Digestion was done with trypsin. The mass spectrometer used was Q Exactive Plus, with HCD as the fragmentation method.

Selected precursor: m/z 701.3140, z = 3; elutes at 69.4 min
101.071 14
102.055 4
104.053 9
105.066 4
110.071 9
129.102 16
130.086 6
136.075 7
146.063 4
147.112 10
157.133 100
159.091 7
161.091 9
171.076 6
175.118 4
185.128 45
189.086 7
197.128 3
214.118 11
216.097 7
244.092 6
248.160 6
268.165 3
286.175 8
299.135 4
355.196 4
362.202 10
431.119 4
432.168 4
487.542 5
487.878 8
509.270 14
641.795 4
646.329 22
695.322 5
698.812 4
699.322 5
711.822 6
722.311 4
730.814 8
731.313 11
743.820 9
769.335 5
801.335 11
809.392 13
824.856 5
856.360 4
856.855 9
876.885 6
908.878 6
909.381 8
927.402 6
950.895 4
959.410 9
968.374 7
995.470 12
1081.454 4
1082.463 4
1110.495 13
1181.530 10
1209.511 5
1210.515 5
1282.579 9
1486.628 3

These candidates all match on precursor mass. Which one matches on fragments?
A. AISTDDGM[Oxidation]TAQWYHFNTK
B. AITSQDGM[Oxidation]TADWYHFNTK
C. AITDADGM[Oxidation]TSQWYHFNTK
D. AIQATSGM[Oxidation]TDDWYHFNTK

AITSQDGM[Oxidation]TADWYHFNTK, candidate B. Matched b and y fragment ions: 9 for A, 18 for B, 11 for C and 10 for D.

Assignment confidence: 99%
Fragment ions:
147.11	y1+
248.16	y2+
362.20	y3+
509.27	y4+
646.33	y5+
809.39	y6+
995.47	y7+
1110.50	y8+
1181.53	y9+
1282.58	y10+
641.80	y10++
1486.63	y12+
743.82	y12++
801.34	y13++
908.88	y15++
959.41	y16++
185.13	b2+
286.18	b3+
129.10	y1-H2O+
130.09	y1-NH3+
711.82	y12-CH4SO++
769.34	y13-CH4SO++
856.36	y14-H2O++
856.86	y14-NH3++
876.89	y15-CH4SO++
927.40	y16-CH4SO++
950.90	y16-NH3++
268.17	b3-H2O+
355.20	b4-H2O+
157.13	a2+
161.09	internal TS-CO
171.08	internal TS-H2O
189.09	internal TS
216.10	internal SQ
244.09	internal QD
432.17	internal TSQD
101.07	immonium Q
104.05	immonium M
110.07	immonium H
136.08	immonium Y
159.09	immonium W
909.38	y15++ iso1